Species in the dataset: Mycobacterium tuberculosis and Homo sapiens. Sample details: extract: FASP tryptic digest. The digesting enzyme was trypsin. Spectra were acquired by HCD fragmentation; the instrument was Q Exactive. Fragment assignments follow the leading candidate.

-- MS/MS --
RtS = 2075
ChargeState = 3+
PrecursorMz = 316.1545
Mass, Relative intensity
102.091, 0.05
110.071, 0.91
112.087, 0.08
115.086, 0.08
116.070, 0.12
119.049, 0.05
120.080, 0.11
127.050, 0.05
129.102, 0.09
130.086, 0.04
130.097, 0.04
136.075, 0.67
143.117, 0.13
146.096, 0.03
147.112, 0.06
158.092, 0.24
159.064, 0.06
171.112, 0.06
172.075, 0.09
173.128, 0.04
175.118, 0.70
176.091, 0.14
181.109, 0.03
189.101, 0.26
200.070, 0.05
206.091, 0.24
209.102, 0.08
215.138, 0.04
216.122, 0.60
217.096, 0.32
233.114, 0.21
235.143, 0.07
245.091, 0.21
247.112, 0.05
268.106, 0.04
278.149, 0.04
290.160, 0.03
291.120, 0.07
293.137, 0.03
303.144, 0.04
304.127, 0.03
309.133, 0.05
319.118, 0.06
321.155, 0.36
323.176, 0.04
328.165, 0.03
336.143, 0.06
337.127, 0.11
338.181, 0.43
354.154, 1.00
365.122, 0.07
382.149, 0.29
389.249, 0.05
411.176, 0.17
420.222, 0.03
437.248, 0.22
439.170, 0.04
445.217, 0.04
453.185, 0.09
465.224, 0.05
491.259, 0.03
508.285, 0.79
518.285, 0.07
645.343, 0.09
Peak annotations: y1 (175.118), y2 (338.181), y3 (437.248), y4 (508.285), y5 (645.343), y5++ (323.176), y7++ (445.217), b4 (439.170), y1-NH3 (158.092), y2-NH3 (321.155), y3-NH3 (420.222), y4-NH3 (491.259), a2 (127.050), a4 (411.176), internal AV-CO (143.117), internal AV (171.112), internal HA-CO (181.109), internal HA (209.102), internal N(-nh3)F-CO (217.096), internal N(-nh3)F (245.091), internal N(-nh3)FH (382.149), internal N(-nh3)FHA (453.185), imm. H (110.071), imm. R-NH3 (112.087), imm. F (120.080), imm. Y (136.075)
Match: GN(-nh3)FHAVYR
Conf.: 0.70
Neutral mass: 945.442 Da